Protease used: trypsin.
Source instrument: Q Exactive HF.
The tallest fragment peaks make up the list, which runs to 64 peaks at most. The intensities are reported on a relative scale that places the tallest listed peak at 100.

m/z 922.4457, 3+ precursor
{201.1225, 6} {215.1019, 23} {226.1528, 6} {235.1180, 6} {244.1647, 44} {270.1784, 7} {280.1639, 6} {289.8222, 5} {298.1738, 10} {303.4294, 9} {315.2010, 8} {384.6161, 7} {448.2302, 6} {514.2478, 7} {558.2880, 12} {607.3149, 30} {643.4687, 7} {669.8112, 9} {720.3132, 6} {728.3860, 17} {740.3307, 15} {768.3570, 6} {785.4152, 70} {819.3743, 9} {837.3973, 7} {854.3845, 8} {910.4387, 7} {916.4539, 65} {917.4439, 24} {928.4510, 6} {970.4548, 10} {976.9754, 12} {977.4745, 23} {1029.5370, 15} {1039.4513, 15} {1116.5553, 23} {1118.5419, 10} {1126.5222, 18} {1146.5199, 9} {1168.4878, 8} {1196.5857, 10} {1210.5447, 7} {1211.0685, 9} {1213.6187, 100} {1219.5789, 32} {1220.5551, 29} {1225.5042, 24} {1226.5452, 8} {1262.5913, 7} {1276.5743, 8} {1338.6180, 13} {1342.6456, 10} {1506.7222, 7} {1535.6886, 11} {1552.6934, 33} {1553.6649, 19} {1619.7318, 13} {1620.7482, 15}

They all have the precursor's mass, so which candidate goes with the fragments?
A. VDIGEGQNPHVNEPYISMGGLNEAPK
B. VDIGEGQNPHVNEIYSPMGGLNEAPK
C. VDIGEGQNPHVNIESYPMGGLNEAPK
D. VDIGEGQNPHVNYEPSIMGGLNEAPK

The answer is D. How many b and y ions does each candidate match? 14 for A, 13 for B, 13 for C and 18 for D.

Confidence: confident, 99%
Peak assignments: 201.1225 int(SI) | 215.1019 b2 | 226.1528 y2-H2O | 235.1180 int(PH) | 244.1647 y2 | 298.1738 y3-NH3 | 315.2010 y3 | 448.2302 int(NPHV) | 514.2478 b5 | 558.2880 y5 | 607.3149 y12^2 | 728.3860 y7 | 740.3307 int(PHVNYE) | 785.4152 y8 | 916.4539 y9 | 928.4510 y17^2 | 976.9754 y18^2 | 977.4745 y18^2 M+1 | 1029.5370 y10 | 1039.4513 b20-NH3^2 | 1116.5553 y11 | 1126.5222 y21^2 | 1196.5857 y12-NH3 | 1211.0685 y23-NH3^2 | 1213.6187 y12 | 1219.5789 y23^2 | 1342.6456 y13 | 1535.6886 b14-NH3 | 1552.6934 b14